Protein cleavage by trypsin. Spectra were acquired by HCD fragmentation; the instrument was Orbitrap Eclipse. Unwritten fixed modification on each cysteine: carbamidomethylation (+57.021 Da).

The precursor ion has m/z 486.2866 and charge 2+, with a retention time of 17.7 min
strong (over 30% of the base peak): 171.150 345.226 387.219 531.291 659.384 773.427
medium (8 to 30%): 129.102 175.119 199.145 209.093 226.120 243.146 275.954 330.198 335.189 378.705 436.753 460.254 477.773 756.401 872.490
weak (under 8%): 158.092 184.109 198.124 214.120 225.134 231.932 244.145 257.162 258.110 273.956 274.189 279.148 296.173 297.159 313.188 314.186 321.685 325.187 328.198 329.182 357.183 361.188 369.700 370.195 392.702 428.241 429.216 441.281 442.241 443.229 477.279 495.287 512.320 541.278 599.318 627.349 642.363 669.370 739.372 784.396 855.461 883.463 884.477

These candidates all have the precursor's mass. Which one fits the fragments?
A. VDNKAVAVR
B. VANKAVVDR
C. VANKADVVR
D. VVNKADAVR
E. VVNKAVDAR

Best fit: D
How many b and y ions match? 6 for A, 3 for B, 5 for C, 16 for D and 14 for E.

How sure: 99%
Explained peaks: {"175.119": "y1", "274.189": "y2", "345.226": "y3", "460.254": "y4", "531.291": "y5", "659.384": "y6", "330.198": "y6 2+", "773.427": "y7", "387.219": "y7 2+", "872.490": "y8", "436.753": "y8 2+", "199.145": "b2", "313.188": "b3", "441.281": "b4", "512.320": "b5", "627.349": "b6", "158.092": "y1-NH3", "257.162": "y2-NH3", "328.198": "y3-NH3", "442.241": "y4-H2O", "443.229": "y4-NH3", "642.363": "y6-NH3", "321.685": "y6-NH3 2+", "756.401": "y7-NH3", "378.705": "y7-NH3 2+", "428.241": "y8-NH3 2+", "171.150": "a2", "477.279": "p-H2O 2+", "477.773": "p-NH3 2+", "214.120": "VN internal", "243.146": "NK internal", "258.110": "ADA internal", "314.186": "NKA internal"}